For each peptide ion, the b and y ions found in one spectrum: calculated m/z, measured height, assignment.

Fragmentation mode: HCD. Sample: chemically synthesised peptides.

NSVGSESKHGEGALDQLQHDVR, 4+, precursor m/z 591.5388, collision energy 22
175.119 2 "y1"
202.082 22 "b2"
263.640 1 "y4++"
274.187 28 "y2"
301.151 16 "b3"
358.172 2 "b4"
389.214 2 "y3"
448.241 7 "y7++"
463.720 3 "b9++"
525.594 2 "y14+++"
526.273 7 "y4"
532.913 1 "b16+++"
556.752 3 "b11++"
568.292 3 "y15+++"
570.608 2 "b17+++"
597.303 4 "y16+++"
626.326 5 "y11++"
640.317 4 "y17+++"
654.332 4 "y5"
658.980 2 "b19+++"
669.328 9 "y18+++"
688.335 100 "y19+++"
697.323 27 "b20+++"
719.358 5 "y13++"
721.358 50 "y20+++"
734.837 5 "b15++"
750.368 7 "y21+++"
798.866 3 "b16++"
855.408 2 "b17++"

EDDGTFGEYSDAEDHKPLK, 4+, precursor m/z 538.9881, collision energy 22
380.528 10 "y10+++"
434.882 28 "y11+++"
469.259 10 "y8++"
496.904 12 "y13+++"
518.173 19 "b5"
526.772 27 "y9++"
545.927 21 "y14+++"
570.288 80 "y10++"
579.609 7 "y15+++"
622.404 6 "y5"
651.820 100 "y11++"
665.241 9 "b6"
716.341 21 "y12++"
722.263 6 "b7"
744.852 51 "y13++"
851.305 15 "b8"

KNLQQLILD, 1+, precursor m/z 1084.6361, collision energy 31
243.145 11 "b2"
247.129 8 "y2"
356.229 27 "b3"
484.288 27 "b4"
612.346 43 "b5"
725.430 92 "b6"
838.515 100 "b7"
951.599 34 "b8"